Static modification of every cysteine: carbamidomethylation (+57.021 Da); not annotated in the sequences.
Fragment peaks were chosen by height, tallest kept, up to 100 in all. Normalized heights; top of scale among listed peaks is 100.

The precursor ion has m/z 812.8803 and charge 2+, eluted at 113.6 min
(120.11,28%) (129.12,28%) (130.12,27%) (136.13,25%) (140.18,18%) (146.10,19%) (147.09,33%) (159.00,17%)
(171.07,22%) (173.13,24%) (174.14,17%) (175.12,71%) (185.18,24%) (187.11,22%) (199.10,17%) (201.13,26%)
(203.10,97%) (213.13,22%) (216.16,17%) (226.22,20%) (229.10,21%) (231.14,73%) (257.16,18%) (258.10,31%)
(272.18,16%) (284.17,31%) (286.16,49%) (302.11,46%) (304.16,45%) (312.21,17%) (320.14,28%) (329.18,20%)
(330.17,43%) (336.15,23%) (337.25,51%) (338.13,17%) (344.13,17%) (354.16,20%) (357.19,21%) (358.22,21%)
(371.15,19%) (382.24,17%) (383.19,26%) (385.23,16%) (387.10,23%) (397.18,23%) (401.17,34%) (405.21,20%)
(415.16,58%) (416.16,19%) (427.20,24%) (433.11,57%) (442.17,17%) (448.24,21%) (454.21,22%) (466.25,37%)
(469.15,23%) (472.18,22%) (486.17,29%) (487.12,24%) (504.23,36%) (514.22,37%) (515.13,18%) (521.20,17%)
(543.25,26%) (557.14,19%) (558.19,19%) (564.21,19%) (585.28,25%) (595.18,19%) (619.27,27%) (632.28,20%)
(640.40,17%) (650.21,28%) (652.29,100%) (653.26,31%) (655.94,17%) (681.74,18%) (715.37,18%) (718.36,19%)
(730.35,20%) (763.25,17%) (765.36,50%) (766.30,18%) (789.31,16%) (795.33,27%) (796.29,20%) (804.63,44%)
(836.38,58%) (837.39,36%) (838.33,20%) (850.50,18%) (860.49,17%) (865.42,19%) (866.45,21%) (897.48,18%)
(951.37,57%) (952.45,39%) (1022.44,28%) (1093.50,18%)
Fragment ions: 129.12 = y1-H2O; 147.09 = y1; 175.12 = a2; 203.10 = b2; 286.16 = b3-H2O; 304.16 = b3; 320.14 = y2-NH3; 337.25 = y2; 405.21 = a4; 415.16 = b4-H2O; 416.16 = b4-H2O iso1; 433.11 = b4; 448.24 = y3-H2O; 466.25 = y3; 504.23 = a5; 514.22 = b5-H2O; 585.28 = b6-H2O; 595.18 = y4; 652.29 = y5; 653.26 = y5 iso1; 765.36 = y6; 766.30 = y6 iso1; 789.31 = b8; 836.38 = y7; 837.39 = y7 iso1; 951.37 = y8; 952.45 = y8 iso1; 1022.44 = y9; 1093.50 = y10
Match: MATEVAADALGEEW(kyn)K (prob. 90%)
Modifications: oxidation to kynurenine on W14; Monoisotopic mass: 1623.7450 Da; Precursor mass error: +0.6 ppm; Backbone bonds with an ion: 13 of 14; Protein match: Small ribosomal subunit protein eS6 (Rps6, P62754); Location: 32-46; Organism: Mus musculus; Stretches of unproven order: M1-A2

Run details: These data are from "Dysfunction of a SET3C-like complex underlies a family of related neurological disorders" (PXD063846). Material from Mus musculus was analysed. The sample was digested using trypsin. How were the ions fragmented? By HCD. Low-resolution MS/MS; allow 0.5 m/z on fragment masses.